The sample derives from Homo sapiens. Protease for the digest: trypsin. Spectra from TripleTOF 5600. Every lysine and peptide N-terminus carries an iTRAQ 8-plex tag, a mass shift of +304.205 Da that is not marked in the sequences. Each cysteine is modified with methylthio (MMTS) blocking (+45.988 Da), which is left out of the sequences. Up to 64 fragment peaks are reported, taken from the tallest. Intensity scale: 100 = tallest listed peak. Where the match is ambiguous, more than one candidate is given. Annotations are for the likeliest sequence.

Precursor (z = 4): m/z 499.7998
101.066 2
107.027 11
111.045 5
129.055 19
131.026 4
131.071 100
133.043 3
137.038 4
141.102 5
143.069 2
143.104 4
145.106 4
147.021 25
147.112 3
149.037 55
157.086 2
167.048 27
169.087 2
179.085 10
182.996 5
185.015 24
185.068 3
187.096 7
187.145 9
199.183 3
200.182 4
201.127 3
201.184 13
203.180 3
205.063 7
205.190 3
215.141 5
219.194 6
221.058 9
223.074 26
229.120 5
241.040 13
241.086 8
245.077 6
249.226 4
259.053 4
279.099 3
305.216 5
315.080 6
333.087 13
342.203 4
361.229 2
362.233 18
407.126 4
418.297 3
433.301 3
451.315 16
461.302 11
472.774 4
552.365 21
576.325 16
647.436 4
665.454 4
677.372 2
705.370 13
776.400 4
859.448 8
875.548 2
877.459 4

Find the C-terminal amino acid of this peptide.
Lysine, K.

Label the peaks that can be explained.
451.32  y1
552.37  y2
665.45  y3
362.23  b1
461.30  b2
576.33  b3
705.37  b4
776.40  b5
877.46  b6
647.44  y3-H2O
875.55  y5-H2O
859.45  b6-H2O
433.30  a2
677.37  a4

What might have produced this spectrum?
GVDEATIIDILTK
ID confidence: almost certain
Competing matches: none close

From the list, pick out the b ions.
b1, b2, b3, b4, b5 and b6.